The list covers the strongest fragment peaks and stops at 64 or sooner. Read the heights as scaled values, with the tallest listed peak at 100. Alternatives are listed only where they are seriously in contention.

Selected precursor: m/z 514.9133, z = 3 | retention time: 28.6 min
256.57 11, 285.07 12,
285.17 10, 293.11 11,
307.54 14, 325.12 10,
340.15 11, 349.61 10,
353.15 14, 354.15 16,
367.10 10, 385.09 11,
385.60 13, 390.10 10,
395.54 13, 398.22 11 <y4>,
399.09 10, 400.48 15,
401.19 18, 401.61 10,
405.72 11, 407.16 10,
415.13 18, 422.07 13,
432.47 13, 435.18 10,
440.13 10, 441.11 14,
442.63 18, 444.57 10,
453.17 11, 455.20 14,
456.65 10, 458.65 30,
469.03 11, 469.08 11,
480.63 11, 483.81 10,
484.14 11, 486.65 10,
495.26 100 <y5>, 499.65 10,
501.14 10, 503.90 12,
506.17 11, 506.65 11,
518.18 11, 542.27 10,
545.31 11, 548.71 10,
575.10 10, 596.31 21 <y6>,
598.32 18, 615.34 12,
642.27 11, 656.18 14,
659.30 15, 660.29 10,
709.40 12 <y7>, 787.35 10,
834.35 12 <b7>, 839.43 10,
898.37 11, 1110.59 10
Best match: LGEEFEEITPGGHK
Confidence: 90%
Elemental formula: C68H103N17O24; Calculated monoisotopic mass: 1541.7362 Da; Mass error: -11.7 ppm; Intensity explained: 18%; Bond coverage: 4 of 13

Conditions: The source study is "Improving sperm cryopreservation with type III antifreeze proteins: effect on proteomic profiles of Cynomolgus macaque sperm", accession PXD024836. Recorded for this sample: organism: Macaca fascicularis; material: sperm. Digestion of the proteins employed trypsin. Spectra from timsTOF Pro.